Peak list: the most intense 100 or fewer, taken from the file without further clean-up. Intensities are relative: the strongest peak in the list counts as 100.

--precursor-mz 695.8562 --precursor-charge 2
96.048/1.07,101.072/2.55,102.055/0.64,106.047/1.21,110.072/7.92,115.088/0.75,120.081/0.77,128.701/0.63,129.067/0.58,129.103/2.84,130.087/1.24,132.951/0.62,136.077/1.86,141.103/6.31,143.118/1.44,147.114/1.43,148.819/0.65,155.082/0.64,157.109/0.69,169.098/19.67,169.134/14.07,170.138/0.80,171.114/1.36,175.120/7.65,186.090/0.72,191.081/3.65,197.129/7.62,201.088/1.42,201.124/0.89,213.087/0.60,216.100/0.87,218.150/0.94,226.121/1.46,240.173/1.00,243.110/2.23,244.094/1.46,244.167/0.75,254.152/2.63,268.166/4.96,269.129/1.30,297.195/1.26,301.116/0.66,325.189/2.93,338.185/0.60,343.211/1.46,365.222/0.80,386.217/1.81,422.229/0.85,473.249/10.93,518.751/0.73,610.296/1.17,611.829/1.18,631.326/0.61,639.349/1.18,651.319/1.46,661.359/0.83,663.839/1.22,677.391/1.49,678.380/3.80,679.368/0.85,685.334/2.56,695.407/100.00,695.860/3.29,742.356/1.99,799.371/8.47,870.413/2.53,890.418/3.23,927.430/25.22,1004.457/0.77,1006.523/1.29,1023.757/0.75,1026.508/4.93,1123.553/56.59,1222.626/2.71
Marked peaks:
175.12,y_1
386.22,y_3
473.25,y_4
685.33,y_6
742.36,y_7
799.37,y_8
870.41,y_9
927.43,y_10
1026.51,y_11
1123.55,y_12
1222.63,y_13
169.10,b_2
268.17,b_3
365.22,b_4
157.11,y_1-18
141.10,a_2
240.17,a_3
695.86,prec^2+
101.07,int. GA-28
129.07,int. GA
155.08,int. GP
169.13,int. PV-28
186.09,int. GAG
197.13,int. PV
213.09,int. PD
243.11,int. GAGG
254.15,int. PVG
325.19,int. PVGA
170.14,int. PV-28 iso1
Likeliest peptide: APVPVGAGGPDSPNR, probability 0.99
Precursor mass error: -1.6 ppm | Backbone bonds with an ion: 11 of 14 | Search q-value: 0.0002 | From protein: Multi-component regulatory system-3 (SRIMR7_05650, A0ABY3YVF6) | Protein positions: 105-119 | Organism: Streptomyces rimosus | Order taken from the database: A1-P2, P10-D11, P13-N14

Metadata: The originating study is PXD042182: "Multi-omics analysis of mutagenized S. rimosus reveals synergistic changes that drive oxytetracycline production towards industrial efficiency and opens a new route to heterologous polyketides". The biological source of the sample is Streptomyces rimosus subsp. rimosus. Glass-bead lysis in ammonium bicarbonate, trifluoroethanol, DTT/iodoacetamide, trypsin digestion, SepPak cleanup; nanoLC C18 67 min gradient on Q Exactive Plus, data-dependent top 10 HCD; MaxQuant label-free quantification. Sample conditions: material: cells. Peptides were generated by digestion with trypsin. The peak lists were processed by MaxQuant, which moves fragments of known charge to their 1+ m/z.